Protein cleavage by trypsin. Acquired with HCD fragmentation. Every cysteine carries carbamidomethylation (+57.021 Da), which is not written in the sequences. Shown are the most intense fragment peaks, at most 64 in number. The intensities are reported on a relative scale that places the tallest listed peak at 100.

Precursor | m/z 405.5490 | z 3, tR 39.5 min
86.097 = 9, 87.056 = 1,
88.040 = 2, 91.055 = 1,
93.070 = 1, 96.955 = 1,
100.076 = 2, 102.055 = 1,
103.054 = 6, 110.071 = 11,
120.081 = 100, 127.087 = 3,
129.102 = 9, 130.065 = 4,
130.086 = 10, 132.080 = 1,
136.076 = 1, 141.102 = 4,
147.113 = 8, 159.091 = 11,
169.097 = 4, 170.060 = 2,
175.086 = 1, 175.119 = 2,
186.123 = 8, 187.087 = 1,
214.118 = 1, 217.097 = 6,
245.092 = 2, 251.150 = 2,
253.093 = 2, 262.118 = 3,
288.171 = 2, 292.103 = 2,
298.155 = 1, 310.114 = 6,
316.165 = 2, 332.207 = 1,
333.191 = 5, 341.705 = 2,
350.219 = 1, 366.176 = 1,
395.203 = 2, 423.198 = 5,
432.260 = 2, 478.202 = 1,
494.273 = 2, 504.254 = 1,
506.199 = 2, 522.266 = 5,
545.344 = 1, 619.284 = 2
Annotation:
imm F 120.081
imm W 159.091
imm H 110.071
y1-17 130.086
y1-18 129.102
imm L/I 86.097
NV-28 internal 186.123
y1 147.113
GDH internal 310.114
GDHL internal 423.198
y2 333.191
b2 262.118
HL internal 251.150
b2-17 245.092
imm D 88.040
y2-17 316.165
y5^2 341.705
y3 432.260
DH internal 253.093
imm N 87.056
HLV internal 350.219
DHL internal 366.176
NV internal 214.118
y4 545.344
Potential peptides: {"FNVGDHLVWK": "very high"}
Molecular formula: C58H83N15O14
Calculated monoisotopic mass: 1213.6244 Da
Precursor error: +0.6 ppm
Matched intensity: 77%
Bonds covered: 6 of 9
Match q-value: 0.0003
Observed mass: 1213.625 Da
Residues whose order the peaks leave open: F1-N2, V3-D5